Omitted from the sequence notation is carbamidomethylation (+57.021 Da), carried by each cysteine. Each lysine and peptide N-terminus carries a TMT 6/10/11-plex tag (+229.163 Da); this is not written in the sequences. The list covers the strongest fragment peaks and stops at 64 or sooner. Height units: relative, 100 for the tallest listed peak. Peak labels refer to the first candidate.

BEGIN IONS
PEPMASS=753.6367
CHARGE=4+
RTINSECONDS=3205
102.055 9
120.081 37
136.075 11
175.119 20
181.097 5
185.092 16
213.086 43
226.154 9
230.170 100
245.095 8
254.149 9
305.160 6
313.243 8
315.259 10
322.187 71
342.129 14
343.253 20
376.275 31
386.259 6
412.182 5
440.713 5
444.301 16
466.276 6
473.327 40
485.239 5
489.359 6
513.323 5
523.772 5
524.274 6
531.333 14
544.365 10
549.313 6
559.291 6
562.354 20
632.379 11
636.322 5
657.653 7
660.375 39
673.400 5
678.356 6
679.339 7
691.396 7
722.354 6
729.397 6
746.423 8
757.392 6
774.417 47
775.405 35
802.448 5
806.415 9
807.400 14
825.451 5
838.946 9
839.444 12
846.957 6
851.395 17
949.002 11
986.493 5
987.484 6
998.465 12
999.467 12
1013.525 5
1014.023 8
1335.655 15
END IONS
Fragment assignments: {"175.119": "y1 +R", "322.187": "y2 +F", "549.313": "y4 +LN", "678.356": "y5 +E", "807.400": "y6 +Q[Deamidated]", "1335.655": "y12", "846.957": "y13 2+ +K", "949.002": "y15 2+ +GF", "1013.525": "y16 2+ +E", "343.253": "b1 +I", "444.301": "b2 +T", "531.333": "b3 +S", "660.375": "b4 +E", "774.417": "b5 +N", "986.493": "b7 +PD", "838.946": "b11 2+", "305.160": "y2-NH3", "513.323": "b3-H2O", "757.392": "b5-NH3", "315.259": "a1", "632.379": "a4", "746.423": "a5", "342.129": "internal-PDE", "562.354": "internal-GFK", "691.396": "internal-EGFK", "102.055": "immonium E", "120.081": "immonium F", "230.170": "intact tag", "839.444": "b11 2+ isotope", "1014.023": "y16 2+ isotope"}
Call: ITSENPDEGFKPSSGTVQ[Deamidated]ELNFR (0.50) or ITSENPDEGFKPSSGTVQELN[Deamidated]FR (0.40)
Precursor neutral mass: 3010.518 Da

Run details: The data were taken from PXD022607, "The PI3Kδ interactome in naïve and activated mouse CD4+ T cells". The sample is from Mus musculus. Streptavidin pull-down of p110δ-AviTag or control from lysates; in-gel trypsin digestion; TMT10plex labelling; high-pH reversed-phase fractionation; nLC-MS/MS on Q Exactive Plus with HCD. The sample: material: CD4+ T cell blasts; extract: streptavidin affinity purification; mixed: p110δ-AviTag vs control pull-down, unstimulated vs TCR-stimulated. The proteins had been digested by trypsin. The fragmentation method was HCD, and the measurements were made on Q Exactive Plus.